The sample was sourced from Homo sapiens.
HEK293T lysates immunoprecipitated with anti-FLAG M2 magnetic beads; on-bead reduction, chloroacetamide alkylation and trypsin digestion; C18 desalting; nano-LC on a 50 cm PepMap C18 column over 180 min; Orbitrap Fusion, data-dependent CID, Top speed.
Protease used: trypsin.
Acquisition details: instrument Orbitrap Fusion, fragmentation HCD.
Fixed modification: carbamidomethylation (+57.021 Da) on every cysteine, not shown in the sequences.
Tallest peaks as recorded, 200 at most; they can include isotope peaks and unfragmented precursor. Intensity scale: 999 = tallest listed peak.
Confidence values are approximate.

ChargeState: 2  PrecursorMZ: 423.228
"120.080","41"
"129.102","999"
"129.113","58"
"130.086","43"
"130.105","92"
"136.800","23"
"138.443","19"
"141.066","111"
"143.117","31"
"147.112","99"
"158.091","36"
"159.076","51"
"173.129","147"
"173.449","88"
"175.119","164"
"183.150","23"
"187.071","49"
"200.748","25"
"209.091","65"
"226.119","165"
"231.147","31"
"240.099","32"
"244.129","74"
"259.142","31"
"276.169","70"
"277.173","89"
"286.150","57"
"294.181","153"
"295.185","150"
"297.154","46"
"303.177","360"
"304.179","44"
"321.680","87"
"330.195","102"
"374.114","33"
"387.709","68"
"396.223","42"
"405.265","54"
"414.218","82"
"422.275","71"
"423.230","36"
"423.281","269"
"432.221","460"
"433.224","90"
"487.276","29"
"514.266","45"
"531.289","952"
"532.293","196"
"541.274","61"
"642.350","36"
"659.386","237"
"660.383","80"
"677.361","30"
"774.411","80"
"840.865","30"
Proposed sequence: ADKVEQR (almost certain)
Share of listed intensity explained: 53%
Protein's organism: Homo sapiens
Measured neutral mass: 844.441 Da
Order not shown by the fragments: none
Fragment assignments:
immonium R: 129.113
y1-NH3: 158.091
a2: 159.076
y1: 175.119
b2: 187.071
internal DK: 244.129
y2-NH3: 286.150
b3-H2O: 297.154
y2: 303.177
y2 iso1: 304.179
y5-NH3^2+: 321.680
y5^2+: 330.195
y6^2+: 387.709
b4-H2O: 396.223
parent-H2O^2+: 414.218
parent^2+: 423.230
y3: 432.221
y3 iso1: 433.224
y4-NH3: 514.266
y4: 531.289
y4 iso1: 532.293
y5: 659.386
y5 iso1: 660.383
y6: 774.411